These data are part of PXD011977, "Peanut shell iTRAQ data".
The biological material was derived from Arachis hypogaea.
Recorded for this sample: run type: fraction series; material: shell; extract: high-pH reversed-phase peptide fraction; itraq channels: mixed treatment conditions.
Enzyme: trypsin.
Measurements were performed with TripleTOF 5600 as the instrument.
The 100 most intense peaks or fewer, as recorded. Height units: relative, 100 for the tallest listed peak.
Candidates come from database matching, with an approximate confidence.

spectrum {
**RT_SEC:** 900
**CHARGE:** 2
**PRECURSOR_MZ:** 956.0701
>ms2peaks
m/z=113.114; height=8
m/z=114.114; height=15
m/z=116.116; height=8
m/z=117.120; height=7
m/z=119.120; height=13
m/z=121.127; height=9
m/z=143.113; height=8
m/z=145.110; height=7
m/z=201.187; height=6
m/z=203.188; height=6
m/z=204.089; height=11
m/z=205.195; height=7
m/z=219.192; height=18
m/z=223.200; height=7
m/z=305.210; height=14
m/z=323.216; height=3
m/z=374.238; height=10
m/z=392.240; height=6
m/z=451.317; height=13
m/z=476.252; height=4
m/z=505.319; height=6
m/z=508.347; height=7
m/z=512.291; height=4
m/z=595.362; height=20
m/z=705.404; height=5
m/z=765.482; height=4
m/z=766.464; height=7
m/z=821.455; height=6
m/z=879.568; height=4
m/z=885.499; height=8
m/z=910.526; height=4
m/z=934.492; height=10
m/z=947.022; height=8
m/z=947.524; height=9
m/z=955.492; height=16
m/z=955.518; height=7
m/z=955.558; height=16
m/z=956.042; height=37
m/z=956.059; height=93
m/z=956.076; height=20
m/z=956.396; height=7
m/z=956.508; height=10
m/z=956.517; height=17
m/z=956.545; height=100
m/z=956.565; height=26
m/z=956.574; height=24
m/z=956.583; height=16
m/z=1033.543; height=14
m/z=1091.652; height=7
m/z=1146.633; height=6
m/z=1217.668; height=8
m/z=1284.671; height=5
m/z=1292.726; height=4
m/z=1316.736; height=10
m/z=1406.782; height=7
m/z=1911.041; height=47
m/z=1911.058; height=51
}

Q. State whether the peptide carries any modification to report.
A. Yes, the peptide has an iTRAQ 8-plex tag on the N-terminus and an iTRAQ 8-plex tag on K13.

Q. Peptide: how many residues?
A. 13 amino acid residues.

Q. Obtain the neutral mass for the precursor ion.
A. Neutral mass = 2 × (m/z − 1.00728) = 1910.126 Da.

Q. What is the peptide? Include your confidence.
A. (+304.21)-SINNSNVLAVSGK(+304.21), 0.99

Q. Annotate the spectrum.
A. 113.114 is tag reporter | 114.114 is tag reporter | 116.116 is tag reporter | 117.120 is tag reporter | 119.120 is tag reporter | 305.210 is tag ion | 392.240 is b1 | 451.317 is y1 | 505.319 is b2 | 508.347 is y2 | 595.362 is y3 | 765.482 is y5 | 934.492 is b6 | 1033.543 is b7 | 1091.652 is y8 | 1146.633 is b8 | 1217.668 is b9 | 1292.726 is y10 | 1316.736 is b10 | 1406.782 is y11

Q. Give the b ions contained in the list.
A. b1, b2, b6, b7, b8, b9 and b10.